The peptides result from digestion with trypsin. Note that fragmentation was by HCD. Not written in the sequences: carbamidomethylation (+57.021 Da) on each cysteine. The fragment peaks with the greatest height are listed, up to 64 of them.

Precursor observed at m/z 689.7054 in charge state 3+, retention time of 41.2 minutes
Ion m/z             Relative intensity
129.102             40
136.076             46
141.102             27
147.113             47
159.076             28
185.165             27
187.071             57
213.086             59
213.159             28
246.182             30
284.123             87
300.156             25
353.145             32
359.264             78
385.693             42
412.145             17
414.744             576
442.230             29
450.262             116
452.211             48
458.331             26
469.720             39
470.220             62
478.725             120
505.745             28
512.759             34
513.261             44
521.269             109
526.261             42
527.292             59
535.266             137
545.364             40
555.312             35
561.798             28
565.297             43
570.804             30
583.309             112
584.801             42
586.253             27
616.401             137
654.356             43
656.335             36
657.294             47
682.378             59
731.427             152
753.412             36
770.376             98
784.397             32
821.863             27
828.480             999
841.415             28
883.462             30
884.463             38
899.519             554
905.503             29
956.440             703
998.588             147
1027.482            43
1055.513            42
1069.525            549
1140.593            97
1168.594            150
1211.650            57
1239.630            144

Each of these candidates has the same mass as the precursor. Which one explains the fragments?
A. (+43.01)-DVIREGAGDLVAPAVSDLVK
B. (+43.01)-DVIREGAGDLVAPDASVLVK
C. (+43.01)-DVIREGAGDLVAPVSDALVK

Answer: B

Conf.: 99%
Matched peaks: y8 828.48; b9 956.44; y8(2+) 414.74; y9 899.52; b10 1069.53; y7 731.43; b11 1168.59; y10 998.59; b12 1239.63; b10(2+) 535.27; y6 616.40; b9(2+) 478.73; y9(2+) 450.26; internal PDASVL 583.31; a11 1140.59; internal APD 284.12; y3 359.26; internal PDASV 470.22; b4 527.29; internal PD 213.09; internal EG 187.07; y1 147.11; b11(2+) 584.80; b10-H2O(2+) 526.26; y1-H2O 129.10; y5 545.36; b9-H2O(2+) 469.72; b5 656.34; b7 784.40; y2 246.18; y18(2+) 905.50; internal VI 213.16; internal AS 159.08; b8 841.42; internal VI-CO 185.17; y4 458.33